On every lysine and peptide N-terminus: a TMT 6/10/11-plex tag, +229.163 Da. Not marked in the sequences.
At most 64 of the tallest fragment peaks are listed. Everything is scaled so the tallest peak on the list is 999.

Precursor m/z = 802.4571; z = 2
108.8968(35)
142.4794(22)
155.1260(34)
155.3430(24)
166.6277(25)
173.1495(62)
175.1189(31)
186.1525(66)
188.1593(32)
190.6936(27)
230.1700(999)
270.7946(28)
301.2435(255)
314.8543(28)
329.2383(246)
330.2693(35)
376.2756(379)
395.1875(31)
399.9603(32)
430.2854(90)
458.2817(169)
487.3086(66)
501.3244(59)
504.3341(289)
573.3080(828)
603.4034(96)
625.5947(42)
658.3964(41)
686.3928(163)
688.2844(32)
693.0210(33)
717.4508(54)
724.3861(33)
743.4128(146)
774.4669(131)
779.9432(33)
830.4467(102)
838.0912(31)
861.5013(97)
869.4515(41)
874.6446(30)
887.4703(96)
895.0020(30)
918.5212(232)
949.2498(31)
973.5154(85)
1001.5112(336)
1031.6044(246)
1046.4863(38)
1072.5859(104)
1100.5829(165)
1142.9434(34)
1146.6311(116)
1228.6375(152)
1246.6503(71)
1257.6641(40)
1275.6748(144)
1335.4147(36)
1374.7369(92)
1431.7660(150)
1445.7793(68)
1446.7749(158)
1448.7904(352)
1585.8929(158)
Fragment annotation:
376.2756 y1 +K
504.3341 y2 +Q
603.4034 y3 +V
717.4508 y4 +N
774.4669 y5 +G
861.5013 y6 +S
918.5212 y7 +G
1031.6044 y8 +L
1146.6311 y9 +D
1275.6748 y10 +E
329.2383 b1 +V
458.2817 b2 +E
573.3080 b3 +D
686.3928 b4 +L
743.4128 b5 +G
830.4467 b6 +S
887.4703 b7 +G
1001.5112 b8 +N
1100.5829 b9 +V
1228.6375 b10 +Q
487.3086 y2-NH3
1257.6641 y10-H2O
869.4515 b7-H2O
301.2435 a1
430.2854 a2
658.3964 a4
973.5154 a8
1072.5859 a9
230.1700 intact tag
Top candidate: VEDLGSGNVQK
Match probability: 99%
Mods: only the fixed ones; Molecular formula: C63[13C]8H120N16[15N]2O23; Monoisotopic mass: 1602.8983 Da; Bonds covered: 10 of 10

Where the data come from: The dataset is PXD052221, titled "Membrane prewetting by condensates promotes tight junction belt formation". Biological source: Canis lupus familiaris. The sample: strain: MDCK-II. Digestion: trypsin. Instrument for these spectra: Orbitrap Fusion Lumos.